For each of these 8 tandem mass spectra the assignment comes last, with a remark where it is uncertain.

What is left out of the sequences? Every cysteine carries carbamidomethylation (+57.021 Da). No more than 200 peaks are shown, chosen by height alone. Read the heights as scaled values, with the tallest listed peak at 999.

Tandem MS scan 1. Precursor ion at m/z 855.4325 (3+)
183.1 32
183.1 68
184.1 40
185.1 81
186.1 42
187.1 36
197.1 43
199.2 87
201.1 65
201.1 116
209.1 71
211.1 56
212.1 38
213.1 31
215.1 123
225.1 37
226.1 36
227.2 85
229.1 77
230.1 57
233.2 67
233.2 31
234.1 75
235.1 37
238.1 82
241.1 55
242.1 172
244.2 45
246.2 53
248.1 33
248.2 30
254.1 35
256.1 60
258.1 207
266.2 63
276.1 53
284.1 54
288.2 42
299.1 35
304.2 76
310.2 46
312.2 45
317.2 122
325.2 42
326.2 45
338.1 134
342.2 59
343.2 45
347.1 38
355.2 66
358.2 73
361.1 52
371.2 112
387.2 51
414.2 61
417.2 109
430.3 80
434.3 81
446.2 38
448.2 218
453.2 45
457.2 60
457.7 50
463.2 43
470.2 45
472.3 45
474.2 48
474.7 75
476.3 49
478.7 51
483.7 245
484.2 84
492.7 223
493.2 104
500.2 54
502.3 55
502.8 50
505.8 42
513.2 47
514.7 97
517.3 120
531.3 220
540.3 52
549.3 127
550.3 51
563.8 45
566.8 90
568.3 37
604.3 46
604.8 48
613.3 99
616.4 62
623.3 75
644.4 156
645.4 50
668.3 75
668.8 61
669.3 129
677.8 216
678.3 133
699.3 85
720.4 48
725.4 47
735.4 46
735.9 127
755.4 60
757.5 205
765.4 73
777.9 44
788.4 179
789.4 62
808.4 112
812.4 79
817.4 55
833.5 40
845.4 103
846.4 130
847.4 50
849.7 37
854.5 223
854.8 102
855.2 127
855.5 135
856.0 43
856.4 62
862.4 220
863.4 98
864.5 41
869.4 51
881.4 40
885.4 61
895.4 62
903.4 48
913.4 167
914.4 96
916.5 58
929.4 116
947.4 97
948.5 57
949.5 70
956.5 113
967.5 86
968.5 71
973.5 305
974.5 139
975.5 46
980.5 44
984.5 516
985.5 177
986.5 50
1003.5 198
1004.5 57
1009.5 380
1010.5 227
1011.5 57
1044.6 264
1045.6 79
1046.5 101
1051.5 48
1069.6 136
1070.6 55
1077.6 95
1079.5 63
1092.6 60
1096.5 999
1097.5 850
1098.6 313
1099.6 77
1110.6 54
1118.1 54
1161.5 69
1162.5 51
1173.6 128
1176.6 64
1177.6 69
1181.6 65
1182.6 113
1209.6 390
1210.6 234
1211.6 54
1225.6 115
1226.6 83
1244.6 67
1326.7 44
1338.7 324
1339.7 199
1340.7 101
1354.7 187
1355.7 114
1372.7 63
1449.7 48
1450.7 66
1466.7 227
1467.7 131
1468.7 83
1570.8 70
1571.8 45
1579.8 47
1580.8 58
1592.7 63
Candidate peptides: {"LTKNCIDDHEIKELLLINS[+79.9663]SK selected as M+1": "70%", "LTKNCIDDHEIKELLLINSS[+79.9663]K selected as M+1": "15%", "LTKNCIDDHEIKELLLIN[+0.9840]S[+79.9663]SK": "10%"}
Identified fragments, taking the likeliest candidate: y2 = 234.1; y3 2+ = 201.1; y4 2+ = 258.1; y6 2+ = 371.2; y8 = 967.5; y9 = 1096.5; y10 2+ = 613.3; y11 2+ = 669.3; y12 = 1466.7; y16 2+ = 973.5; y20 2+ = 1225.6; b2 = 215.1; b7 = 845.4; y4-H3PO4 = 417.2; y8-H2O = 949.5; b2-H2O = 197.1; a9 = 1069.6; b9 2+ or y9 2+ = 549.3

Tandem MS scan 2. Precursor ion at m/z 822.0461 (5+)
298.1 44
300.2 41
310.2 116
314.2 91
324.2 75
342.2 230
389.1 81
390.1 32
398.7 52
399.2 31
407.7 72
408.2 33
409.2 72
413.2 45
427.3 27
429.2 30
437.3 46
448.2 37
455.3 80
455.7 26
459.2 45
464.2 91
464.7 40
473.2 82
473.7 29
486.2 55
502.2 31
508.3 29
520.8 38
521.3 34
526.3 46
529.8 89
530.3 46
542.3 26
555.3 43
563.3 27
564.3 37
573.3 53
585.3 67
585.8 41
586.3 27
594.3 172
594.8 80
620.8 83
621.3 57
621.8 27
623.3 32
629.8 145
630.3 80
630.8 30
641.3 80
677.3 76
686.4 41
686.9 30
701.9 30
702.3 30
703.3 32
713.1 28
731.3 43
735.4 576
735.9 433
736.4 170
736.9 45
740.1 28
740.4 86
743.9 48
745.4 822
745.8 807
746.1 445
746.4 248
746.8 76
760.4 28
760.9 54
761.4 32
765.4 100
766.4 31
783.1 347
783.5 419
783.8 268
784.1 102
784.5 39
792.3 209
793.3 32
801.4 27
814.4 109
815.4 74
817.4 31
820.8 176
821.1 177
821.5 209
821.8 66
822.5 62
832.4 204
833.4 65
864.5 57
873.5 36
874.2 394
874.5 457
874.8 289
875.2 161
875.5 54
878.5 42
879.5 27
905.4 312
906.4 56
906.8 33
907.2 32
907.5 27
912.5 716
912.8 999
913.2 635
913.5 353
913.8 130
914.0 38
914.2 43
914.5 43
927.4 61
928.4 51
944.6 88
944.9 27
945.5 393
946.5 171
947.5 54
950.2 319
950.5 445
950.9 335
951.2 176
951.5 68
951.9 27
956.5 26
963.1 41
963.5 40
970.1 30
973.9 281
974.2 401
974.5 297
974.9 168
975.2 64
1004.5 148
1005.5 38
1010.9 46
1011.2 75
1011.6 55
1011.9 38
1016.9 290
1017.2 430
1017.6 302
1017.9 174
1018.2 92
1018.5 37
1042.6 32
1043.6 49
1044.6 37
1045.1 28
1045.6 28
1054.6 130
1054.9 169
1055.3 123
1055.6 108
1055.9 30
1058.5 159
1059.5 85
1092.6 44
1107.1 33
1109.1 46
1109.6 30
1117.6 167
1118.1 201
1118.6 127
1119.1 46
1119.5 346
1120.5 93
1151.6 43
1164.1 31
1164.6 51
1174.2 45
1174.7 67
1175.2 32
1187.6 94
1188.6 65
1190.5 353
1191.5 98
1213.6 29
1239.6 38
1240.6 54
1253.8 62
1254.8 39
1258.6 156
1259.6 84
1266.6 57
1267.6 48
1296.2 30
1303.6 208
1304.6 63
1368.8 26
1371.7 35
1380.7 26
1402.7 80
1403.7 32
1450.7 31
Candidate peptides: unidentified

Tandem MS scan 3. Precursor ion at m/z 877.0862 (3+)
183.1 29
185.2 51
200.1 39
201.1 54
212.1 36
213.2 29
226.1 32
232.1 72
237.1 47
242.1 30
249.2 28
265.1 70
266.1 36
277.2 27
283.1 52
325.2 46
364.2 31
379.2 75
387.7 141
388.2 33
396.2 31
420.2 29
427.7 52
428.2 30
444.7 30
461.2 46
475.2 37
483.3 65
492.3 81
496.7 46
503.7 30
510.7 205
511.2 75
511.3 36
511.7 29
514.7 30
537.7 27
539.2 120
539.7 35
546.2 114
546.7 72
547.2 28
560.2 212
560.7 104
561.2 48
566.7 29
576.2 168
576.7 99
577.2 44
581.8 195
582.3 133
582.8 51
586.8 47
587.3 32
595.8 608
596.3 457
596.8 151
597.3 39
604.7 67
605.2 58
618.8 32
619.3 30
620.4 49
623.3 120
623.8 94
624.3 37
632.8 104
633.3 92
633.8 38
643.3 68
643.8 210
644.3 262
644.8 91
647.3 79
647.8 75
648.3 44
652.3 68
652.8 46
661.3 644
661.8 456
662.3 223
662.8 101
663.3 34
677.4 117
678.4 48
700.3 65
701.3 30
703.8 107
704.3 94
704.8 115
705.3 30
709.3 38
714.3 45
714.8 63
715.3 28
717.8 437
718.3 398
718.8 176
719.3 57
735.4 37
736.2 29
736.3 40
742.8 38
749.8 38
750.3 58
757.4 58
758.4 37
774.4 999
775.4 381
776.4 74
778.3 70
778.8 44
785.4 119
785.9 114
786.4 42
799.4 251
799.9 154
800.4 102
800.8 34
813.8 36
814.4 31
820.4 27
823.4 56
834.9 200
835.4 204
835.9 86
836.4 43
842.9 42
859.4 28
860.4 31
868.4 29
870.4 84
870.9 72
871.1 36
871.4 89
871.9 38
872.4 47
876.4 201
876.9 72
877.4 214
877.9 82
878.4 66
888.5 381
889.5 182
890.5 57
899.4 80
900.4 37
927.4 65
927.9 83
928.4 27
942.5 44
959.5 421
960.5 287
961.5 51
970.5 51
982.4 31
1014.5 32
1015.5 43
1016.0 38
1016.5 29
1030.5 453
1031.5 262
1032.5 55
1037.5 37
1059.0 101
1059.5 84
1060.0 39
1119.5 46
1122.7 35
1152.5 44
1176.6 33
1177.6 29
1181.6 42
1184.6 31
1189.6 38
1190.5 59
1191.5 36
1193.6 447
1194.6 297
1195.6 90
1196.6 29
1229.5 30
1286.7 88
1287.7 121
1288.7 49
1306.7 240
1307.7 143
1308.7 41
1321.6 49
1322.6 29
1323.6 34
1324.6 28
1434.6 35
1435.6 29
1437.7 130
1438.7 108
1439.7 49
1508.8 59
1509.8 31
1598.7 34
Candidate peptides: no peptide assigned

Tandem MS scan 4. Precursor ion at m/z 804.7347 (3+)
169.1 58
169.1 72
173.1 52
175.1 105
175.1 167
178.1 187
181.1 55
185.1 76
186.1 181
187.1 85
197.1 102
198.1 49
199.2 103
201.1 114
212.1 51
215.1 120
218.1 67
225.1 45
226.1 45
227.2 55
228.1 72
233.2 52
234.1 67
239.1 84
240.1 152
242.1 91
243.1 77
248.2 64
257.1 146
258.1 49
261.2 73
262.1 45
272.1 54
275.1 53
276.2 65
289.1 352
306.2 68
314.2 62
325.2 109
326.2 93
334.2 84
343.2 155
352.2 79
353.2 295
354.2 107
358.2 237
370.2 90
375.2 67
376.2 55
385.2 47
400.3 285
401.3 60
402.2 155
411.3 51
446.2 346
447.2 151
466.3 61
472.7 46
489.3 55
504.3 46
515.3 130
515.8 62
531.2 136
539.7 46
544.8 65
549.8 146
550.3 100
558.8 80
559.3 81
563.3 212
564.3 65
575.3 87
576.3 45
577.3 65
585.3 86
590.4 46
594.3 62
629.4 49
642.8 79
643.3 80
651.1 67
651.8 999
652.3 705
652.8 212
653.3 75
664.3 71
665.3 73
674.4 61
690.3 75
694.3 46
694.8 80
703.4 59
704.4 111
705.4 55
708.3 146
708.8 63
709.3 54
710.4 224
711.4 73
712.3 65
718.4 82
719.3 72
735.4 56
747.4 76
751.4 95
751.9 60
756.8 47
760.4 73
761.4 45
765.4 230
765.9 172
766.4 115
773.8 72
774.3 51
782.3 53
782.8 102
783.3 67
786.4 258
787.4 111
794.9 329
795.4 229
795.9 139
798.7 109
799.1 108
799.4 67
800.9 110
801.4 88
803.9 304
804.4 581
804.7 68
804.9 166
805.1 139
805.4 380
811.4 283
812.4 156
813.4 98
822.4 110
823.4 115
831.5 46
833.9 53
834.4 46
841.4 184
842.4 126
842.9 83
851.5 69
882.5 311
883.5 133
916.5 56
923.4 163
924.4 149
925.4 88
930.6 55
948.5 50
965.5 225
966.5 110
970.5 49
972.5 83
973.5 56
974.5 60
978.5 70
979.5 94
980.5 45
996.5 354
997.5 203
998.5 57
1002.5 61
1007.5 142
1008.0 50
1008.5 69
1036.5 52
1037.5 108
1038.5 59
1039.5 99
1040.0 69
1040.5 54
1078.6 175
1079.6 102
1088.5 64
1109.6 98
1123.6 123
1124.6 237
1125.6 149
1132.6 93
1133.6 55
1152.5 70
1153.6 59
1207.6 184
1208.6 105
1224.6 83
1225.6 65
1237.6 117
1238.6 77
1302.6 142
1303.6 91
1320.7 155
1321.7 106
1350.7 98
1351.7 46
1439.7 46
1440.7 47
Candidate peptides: {"ITAT[+79.9663]FLPT[+79.9663]AIKFHYVFNLR": "35%", "ITATFLPT[+79.9663]AIKFHY[+79.9663]VFNLR": "30%", "ITAT[+79.9663]FLPTAIKFHY[+79.9663]VFNLR": "20%", "IT[+79.9663]ATFLPT[+79.9663]AIKFHYVFNLR": "10%"}
The site of the modification is ambiguous.
Identified fragments, taking the likeliest candidate: y1 = 175.1; y3 = 402.2; y6 = 811.4; y7 = 948.5; y10 3+ = 446.2; y11 2+ = 704.4; y12 2+ = 794.9; b2 = 215.1; b13 2+ = 801.4; y8-NH3 = 1078.6; b2-H2O = 197.1; b6-H3PO4 = 629.4; b9-H3PO4 = 978.5; b14-H3PO4 2+ = 833.9; p-H2O 3+ = 799.1; y6 isotope = 812.4; y8-NH3 isotope = 1079.6

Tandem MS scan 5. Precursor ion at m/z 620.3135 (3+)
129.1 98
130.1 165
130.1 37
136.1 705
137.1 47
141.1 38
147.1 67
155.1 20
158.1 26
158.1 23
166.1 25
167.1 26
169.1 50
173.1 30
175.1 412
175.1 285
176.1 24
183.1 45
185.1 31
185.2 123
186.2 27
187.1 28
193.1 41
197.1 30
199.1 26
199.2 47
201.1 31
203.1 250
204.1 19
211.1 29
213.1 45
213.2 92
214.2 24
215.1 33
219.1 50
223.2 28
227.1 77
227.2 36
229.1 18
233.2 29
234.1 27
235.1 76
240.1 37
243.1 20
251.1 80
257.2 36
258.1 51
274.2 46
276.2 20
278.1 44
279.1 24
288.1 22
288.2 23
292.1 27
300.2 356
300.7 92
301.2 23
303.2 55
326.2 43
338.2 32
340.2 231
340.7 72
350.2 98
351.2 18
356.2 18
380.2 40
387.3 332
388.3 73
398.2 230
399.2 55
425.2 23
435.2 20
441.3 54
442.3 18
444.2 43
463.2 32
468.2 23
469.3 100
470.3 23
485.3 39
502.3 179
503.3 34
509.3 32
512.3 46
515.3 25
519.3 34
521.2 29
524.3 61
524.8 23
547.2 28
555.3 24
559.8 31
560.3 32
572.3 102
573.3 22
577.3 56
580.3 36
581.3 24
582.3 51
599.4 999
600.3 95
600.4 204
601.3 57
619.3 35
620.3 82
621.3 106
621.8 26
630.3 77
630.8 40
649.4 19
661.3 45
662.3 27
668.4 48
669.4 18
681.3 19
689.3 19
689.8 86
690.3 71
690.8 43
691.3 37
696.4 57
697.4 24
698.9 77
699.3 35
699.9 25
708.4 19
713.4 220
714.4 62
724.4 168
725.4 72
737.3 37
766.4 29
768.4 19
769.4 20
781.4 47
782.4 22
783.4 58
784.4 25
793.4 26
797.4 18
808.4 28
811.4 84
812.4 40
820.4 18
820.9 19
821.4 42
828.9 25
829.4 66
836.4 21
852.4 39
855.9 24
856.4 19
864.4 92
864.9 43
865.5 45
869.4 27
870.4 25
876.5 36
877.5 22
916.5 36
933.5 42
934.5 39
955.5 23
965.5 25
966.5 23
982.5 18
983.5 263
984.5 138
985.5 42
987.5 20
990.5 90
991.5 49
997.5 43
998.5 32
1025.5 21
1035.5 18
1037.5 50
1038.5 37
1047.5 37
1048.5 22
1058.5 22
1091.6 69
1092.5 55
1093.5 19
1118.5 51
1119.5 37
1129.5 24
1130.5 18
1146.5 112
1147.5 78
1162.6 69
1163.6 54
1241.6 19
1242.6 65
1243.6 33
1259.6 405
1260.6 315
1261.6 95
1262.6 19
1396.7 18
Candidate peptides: not identified

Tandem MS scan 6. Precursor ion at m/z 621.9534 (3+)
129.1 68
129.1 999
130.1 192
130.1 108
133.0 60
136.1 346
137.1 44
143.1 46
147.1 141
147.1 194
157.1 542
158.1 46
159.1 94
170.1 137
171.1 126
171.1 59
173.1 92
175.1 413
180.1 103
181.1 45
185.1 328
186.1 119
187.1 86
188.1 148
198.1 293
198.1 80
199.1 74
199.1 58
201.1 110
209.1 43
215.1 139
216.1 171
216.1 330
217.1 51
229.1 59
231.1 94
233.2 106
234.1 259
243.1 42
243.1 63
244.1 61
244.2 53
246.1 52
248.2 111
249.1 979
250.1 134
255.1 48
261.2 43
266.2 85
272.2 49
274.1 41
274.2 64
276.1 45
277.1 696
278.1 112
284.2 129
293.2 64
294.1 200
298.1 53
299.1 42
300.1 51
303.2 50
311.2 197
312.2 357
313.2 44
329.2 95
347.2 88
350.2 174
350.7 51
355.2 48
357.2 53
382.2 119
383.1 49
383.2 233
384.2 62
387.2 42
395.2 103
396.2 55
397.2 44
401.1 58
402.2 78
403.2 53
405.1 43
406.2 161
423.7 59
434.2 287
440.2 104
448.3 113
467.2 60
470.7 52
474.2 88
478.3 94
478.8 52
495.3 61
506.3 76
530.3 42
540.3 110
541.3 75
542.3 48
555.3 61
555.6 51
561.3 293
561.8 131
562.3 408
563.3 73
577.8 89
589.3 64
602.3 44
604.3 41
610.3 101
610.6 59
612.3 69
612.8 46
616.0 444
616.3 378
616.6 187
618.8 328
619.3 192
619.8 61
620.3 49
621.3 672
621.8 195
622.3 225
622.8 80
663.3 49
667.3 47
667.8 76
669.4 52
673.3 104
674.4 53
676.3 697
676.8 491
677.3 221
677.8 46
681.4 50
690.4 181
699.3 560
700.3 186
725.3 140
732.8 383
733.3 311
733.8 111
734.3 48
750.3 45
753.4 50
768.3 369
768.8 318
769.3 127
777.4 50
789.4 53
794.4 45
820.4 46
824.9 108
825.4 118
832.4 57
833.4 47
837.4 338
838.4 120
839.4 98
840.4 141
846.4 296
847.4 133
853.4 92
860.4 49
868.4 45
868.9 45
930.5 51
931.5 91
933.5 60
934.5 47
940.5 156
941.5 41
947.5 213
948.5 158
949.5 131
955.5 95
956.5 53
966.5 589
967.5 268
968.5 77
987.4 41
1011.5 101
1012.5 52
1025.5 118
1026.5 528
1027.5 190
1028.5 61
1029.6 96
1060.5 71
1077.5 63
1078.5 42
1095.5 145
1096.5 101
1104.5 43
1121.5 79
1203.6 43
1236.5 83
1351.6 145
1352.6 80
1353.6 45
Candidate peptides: unknown

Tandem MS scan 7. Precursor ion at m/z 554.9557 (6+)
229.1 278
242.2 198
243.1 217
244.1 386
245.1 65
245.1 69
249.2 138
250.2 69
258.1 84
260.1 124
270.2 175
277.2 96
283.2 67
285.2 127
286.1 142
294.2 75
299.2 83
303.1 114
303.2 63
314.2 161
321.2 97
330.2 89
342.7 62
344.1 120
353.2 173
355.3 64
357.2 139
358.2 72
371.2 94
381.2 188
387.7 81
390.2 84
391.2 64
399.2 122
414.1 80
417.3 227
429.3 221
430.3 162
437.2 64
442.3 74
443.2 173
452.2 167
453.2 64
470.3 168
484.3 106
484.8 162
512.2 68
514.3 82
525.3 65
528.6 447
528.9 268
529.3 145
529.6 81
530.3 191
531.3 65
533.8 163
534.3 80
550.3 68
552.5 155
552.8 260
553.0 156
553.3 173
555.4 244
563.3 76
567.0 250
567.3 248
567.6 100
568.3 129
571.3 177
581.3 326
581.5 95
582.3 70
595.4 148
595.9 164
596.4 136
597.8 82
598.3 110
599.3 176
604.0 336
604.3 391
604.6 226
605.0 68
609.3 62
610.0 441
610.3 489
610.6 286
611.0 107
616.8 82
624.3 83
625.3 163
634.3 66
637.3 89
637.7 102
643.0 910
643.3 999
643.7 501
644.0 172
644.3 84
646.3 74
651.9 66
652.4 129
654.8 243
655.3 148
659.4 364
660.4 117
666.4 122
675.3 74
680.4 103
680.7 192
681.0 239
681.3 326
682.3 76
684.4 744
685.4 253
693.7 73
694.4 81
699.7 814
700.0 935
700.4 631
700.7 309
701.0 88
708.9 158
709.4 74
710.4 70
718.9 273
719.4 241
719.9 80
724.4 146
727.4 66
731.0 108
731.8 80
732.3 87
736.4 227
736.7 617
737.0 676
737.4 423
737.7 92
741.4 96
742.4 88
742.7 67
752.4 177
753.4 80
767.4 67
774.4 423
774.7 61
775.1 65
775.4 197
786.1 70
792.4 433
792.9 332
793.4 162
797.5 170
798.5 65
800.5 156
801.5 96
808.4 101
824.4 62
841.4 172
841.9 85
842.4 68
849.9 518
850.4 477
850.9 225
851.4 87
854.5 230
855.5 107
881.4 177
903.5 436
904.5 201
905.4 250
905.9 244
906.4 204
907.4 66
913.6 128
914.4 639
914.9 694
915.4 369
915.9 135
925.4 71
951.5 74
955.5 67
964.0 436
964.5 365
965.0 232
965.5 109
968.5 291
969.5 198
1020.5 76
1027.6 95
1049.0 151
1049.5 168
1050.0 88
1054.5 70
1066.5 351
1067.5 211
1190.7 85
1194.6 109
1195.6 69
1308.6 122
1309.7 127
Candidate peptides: unknown

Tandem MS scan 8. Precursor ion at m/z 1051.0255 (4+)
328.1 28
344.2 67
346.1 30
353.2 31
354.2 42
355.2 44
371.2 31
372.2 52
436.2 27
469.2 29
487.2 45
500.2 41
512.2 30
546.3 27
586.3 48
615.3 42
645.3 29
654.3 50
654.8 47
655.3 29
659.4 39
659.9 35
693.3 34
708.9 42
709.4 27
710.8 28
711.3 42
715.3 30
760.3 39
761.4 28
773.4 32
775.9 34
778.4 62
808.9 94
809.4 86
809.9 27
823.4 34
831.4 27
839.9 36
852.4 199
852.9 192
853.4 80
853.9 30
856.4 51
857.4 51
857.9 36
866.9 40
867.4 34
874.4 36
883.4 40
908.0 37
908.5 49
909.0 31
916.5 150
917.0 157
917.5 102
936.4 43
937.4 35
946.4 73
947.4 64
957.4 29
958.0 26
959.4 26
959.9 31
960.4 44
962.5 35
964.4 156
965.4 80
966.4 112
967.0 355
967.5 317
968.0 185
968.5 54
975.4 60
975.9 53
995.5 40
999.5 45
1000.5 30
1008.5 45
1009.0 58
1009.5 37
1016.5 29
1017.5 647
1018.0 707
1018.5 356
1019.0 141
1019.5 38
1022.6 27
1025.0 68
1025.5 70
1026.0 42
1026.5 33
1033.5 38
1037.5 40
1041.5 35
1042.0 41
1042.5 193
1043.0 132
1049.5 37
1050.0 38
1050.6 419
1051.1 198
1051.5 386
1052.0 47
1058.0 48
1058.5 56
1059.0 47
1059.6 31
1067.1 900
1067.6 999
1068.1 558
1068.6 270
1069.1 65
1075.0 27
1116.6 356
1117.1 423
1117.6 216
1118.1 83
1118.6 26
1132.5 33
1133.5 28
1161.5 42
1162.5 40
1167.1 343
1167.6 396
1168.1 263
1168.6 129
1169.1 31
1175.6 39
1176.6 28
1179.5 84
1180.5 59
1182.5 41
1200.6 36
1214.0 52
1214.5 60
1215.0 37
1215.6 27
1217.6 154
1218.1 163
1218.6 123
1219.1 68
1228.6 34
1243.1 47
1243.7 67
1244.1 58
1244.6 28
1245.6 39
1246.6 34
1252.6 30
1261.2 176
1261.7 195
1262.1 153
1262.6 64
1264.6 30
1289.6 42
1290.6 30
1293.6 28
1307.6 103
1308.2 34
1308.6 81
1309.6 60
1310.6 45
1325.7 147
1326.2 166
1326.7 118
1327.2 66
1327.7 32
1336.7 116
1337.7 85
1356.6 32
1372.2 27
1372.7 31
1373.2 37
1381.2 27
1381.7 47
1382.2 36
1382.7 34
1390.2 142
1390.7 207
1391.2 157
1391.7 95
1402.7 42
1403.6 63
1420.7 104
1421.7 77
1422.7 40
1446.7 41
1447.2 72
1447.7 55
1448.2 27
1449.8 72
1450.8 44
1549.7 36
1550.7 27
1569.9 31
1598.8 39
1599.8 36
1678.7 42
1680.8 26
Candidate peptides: no peptide assigned

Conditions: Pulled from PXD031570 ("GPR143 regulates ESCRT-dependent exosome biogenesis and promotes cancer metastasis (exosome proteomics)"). The material is from Homo sapiens. The study asks how the receptor GPR143 affects ESCRT-dependent exosome biogenesis and the protein cargo of exosomes in cancer cells. Exosomes purified from MCF7 breast cancer cells expressing a control shRNA or a GPR143 shRNA were compared by proteomics. Each exosome sample appears to have been run as six gel slices, in three replicates per group. Data acquired on Q Exactive. Fragment m/z values are accurate only to about 0.5.